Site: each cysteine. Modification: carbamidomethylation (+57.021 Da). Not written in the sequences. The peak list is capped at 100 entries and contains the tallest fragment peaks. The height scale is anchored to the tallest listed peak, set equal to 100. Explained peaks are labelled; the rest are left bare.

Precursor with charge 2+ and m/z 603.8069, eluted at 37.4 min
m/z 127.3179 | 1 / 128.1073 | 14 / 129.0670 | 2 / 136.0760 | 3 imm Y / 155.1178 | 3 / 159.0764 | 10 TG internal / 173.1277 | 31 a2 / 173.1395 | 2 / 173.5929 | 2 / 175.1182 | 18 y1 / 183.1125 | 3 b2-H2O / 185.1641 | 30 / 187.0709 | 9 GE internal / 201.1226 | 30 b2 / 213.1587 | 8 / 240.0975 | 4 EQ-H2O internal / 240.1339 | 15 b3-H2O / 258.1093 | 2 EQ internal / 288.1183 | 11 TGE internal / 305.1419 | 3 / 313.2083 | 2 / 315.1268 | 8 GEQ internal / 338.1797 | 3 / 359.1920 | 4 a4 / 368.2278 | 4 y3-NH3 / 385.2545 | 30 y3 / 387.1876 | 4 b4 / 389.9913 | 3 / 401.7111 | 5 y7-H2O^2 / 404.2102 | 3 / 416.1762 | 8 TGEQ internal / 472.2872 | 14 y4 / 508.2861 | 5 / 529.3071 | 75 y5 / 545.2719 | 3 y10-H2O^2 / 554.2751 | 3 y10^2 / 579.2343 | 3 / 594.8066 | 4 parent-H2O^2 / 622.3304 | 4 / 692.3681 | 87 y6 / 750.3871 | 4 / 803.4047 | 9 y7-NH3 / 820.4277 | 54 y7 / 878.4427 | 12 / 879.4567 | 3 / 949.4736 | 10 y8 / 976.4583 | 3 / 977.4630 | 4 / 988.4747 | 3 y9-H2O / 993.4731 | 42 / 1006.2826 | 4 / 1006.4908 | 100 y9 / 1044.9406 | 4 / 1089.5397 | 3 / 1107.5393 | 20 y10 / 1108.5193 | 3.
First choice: VTGEQYGSPIR
Estimated probability: 99%
Elemental formula: C52H83N15O18 | Calculated monoisotopic mass: 1205.6041 Da | Precursor mass error: -4.0 ppm | Species: Homo sapiens | Neutral mass: 1205.599 Da

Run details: The sample was prepared from Homo sapiens. Fragmentation was carried out by HCD.